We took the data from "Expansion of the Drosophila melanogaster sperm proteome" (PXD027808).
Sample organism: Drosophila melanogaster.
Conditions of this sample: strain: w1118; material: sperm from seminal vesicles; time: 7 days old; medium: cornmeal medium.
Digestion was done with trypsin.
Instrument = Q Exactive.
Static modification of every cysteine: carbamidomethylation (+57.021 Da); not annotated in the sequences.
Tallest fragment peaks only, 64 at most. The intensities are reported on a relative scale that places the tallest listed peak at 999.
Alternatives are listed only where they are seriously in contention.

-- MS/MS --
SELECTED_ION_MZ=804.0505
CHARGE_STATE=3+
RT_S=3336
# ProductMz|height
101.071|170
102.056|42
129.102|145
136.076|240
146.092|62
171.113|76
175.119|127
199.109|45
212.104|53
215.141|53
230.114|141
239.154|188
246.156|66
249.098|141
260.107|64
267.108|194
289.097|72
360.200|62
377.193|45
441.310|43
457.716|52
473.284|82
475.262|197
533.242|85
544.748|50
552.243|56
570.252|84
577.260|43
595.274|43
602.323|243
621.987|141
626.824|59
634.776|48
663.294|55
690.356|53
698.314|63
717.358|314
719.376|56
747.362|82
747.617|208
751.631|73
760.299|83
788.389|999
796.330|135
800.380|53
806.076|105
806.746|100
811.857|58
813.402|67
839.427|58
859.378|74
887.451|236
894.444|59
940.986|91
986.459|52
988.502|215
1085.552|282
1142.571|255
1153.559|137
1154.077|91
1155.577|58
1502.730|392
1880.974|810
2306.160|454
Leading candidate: EHKPEEFQQDGPTVADELNAR
Confidence in the match: near certain
PTMs: none | Chemical formula: C102H156N30O38 | Precursor error: +4.1 ppm | Share of listed intensity explained: 40% | Cleavages seen: 13 of 20 | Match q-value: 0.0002 | From protein: FI06002p (Rcd7, Q9VW08) | Organism: Drosophila melanogaster
Labelled peaks:
101.071	imm(Q)
102.056	a1
175.119	y1
246.156	y2
249.098	b2-H2O
267.108	b2
360.200	y3
377.193	b3-H2O
473.284	y4
577.260	b9²⁺
602.323	y5
634.776	b10²⁺
663.294	b11²⁺
717.358	y6
788.389	y7
887.451	y8
988.502	y9
1085.552	y10
1142.571	y11